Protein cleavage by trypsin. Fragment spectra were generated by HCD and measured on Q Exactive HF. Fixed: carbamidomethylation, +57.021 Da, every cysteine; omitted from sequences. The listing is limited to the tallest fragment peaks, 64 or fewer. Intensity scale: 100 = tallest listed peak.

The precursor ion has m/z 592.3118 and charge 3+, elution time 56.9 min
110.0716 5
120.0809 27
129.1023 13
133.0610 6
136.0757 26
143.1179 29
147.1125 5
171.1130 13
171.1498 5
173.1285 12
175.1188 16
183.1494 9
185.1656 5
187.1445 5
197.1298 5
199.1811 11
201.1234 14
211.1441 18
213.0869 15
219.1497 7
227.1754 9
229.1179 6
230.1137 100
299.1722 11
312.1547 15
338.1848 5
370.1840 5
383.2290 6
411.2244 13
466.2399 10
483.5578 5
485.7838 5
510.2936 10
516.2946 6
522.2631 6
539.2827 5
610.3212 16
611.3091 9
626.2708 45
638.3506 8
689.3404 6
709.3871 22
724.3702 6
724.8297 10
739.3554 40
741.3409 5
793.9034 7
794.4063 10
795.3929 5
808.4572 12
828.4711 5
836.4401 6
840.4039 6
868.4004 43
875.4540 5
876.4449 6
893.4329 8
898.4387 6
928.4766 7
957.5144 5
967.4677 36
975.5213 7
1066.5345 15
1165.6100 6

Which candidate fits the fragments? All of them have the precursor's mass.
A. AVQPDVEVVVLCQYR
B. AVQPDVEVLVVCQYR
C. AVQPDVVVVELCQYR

AVQPDVVVVELCQYR, choice C.

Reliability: 0.99
Peak labels: 626.2708 -> y4+ | 868.4004 -> y6+ | 739.3554 -> y5+ | 967.4677 -> y7+ | 143.1179 -> a2+ | 136.0757 -> immonium Y | 709.3871 -> b7+ | 175.1188 -> y1+ | 610.3212 -> b6+ | 312.1547 -> PDV internal | 1066.5345 -> y8+ | 213.0869 -> PD internal | 201.1234 -> VE-CO internal | 171.1130 -> b2+ | 411.2244 -> PDVV internal | 808.4572 -> b8+ | 299.1722 -> b3+ | 794.4063 -> y13-NH3++ | 466.2399 -> y3+ | 510.2936 -> PDVVV internal | 793.9034 -> y13-H2O++ | 229.1179 -> VE internal | 1165.6100 -> y9+ | 370.1840 -> y5++ | 338.1848 -> y2+